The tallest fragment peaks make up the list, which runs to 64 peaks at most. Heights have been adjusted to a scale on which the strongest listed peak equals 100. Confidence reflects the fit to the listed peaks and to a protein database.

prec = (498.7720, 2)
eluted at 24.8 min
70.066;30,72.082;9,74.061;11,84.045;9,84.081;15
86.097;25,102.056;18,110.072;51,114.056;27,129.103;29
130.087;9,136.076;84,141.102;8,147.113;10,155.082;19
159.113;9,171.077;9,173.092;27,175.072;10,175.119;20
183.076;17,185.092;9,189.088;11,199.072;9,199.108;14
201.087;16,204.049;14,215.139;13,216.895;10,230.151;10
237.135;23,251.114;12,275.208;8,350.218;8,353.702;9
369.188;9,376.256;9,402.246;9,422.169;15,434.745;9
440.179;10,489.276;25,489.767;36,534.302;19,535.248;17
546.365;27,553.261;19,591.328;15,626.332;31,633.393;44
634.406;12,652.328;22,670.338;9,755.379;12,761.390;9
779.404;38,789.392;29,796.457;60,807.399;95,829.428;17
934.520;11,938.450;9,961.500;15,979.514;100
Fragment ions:
147.113	y1+ +K
275.208	y2+ +K
376.256	y3+ +T
546.365	y5+ +GL
633.393	y6+ +S
796.457	y7+ +Y
201.087	b2+ +EA
129.103	y1-H2O+
130.087	y1-NH3+
183.076	b2-H2O+
102.056	a1+
173.092	a2+
489.767	prec-H2O++
74.061	imm(T)
84.045	imm(E-H2O)
84.081	imm(K-NH3)
86.097	imm(L/I)
136.076	imm(Y)
Hits:
- EAYSGLTKK - 0.99
Precursor mass error: +0.7 ppm
Protein's organism: Homo sapiens
Precursor neutral mass: 995.529 Da
Residues the ladder does not order: E1-A2, G5-L6

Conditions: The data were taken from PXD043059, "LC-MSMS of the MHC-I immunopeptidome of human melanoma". Material from Homo sapiens was analysed. The sample: extract: MHC class I immunoprecipitated peptides. Undigested sample; no protease applied. These spectra were measured on orbitrap.